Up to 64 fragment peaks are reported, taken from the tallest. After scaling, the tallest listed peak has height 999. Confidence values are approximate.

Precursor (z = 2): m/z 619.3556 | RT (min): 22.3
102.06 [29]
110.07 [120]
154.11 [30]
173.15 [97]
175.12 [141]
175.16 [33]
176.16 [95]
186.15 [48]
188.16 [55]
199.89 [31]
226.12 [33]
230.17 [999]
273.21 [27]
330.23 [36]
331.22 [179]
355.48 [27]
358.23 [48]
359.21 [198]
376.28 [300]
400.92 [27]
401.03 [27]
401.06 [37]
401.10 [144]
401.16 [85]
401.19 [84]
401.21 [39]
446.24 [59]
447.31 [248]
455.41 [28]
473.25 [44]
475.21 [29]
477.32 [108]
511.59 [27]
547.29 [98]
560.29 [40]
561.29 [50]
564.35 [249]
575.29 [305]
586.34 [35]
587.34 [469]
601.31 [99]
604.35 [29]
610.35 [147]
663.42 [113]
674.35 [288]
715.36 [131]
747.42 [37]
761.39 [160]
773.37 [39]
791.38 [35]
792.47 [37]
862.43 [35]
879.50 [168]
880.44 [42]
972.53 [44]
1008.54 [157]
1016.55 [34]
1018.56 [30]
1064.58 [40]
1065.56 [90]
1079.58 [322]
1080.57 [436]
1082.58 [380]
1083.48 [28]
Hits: {"[TMT6plex]-ESEVSTK[TMT6plex]": "99%"}
Mods: a TMT 6/10/11-plex tag on the N-terminus and a TMT 6/10/11-plex tag on K7 | Precursor mass error: -0.1 ppm | Matched intensity: 45% | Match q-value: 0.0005 | Protein's organism: Rattus norvegicus | Order taken from the database: none
Peak identities:
Imm-E	102.06
tag ion	230.17
a_1	331.22
b_1	359.21
y_1	376.28
b_2	446.24
y_2	477.32
a_3	547.29
y_3	564.35
b_3	575.29
parent-18^2	610.35
y_4	663.42
b_4	674.35
b_5	761.39
y_5	792.47
b_6	862.43
y_6	879.50

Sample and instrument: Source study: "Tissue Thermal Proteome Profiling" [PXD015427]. The sample derives from Rattus norvegicus. enzyme=trypsin. Fragmentation: HCD; instrument: Q Exactive.